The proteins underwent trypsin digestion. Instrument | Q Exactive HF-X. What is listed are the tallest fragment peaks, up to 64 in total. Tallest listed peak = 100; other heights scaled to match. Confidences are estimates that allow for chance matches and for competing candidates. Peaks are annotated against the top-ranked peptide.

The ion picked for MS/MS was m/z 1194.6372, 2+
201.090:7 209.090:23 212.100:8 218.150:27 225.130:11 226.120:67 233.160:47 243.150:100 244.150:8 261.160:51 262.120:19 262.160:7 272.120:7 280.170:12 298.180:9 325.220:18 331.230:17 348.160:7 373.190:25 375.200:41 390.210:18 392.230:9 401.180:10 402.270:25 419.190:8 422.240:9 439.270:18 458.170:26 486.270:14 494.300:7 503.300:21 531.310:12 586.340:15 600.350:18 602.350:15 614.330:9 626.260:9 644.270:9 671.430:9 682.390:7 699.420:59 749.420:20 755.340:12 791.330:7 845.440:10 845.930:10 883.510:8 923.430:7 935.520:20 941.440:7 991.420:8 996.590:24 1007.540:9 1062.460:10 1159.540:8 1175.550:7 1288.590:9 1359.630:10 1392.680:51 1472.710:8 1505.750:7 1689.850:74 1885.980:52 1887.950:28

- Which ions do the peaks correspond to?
  - y2 +AK, 218.150
- y3 +I, 331.230
- y4 +A, 402.270
- y5 +E, 531.310
- y6 +A, 602.350
- y7 +F, 749.420
- y9 +SV, 935.520
- y13, 1392.680
- y14 +L, 1505.750
- y16 +PS, 1689.850
- y16(2+), 845.440
- y18 +PV, 1885.980
- y19(2+) +K, 1007.540
- b2 +IF, 261.160
- b3 +N, 375.200
- b4 +K, 503.300
- b5 +P, 600.350
- b6 +V, 699.420
- b8 +PS, 883.510
- b9 +L, 996.590
- b2-H2O, 243.150
- b4-NH3, 486.270
- b6-NH3, 682.390
- int(FN), 262.120
- int(FAEA), 419.190
- int(NKPV), 439.270
- int(PNMD), 458.170
- int(PVPSL), 494.300
- int(PNMDSV), 644.270

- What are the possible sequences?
  IFNKPVPSLPNMDSVFAEAIAK
Probability correct: 0.99

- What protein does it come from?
  Peroxisomal bifunctional enzyme (Ehhadh, P07896), residues 197 to 218.

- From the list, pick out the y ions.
  y2, y3, y4, y5, y6, y7, y9, y13, y14, y16, y18 and y19.

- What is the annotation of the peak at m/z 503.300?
  m/z 503.300 = b4; the first 4 residues (IFNK), charge 1+.